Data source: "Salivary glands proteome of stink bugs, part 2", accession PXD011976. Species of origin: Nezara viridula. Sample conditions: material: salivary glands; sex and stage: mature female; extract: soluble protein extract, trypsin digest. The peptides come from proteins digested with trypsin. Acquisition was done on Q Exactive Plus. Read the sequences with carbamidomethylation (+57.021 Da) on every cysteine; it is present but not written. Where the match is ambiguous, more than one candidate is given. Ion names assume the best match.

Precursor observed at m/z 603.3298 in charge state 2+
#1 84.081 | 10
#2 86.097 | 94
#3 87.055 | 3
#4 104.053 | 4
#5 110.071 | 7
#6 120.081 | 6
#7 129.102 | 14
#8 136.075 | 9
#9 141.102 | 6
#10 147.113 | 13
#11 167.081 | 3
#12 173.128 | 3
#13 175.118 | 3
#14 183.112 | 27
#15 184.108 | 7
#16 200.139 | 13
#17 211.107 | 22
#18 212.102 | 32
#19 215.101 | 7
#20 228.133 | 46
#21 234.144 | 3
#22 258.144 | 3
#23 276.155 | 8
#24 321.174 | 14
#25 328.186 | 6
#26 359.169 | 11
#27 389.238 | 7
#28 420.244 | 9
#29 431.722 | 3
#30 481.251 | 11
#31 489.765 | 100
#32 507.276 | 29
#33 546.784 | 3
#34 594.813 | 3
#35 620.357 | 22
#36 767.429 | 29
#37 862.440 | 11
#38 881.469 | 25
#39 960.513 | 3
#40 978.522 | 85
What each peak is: 147.11 y1 | 234.14 y2 | 321.17 y3 | 420.24 y4 | 507.28 y5 | 620.36 y6 | 767.43 y7 | 881.47 y8 | 978.52 y9 | 489.77 y9++ | 546.78 y10++ | 228.13 b2 | 129.10 y1-H2O | 960.51 y9-H2O | 481.25 y9-NH3++ | 211.11 b2-NH3 | 200.14 a2 | 594.81 prec-NH3++ | 184.11 internal NP-CO | 212.10 internal NP | 359.17 internal PNF | 84.08 imm K-NH3 | 86.10 imm L/I | 87.06 imm N | 120.08 imm F
Peptide call: LNPNFLSVSSK [99%]
Calculated mass: 1204.6452 Da
Error: -0.1 ppm
Matched intensity: 85%
Cleavages seen: 10 of 10
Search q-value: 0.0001
Measured neutral mass: 1204.645 Da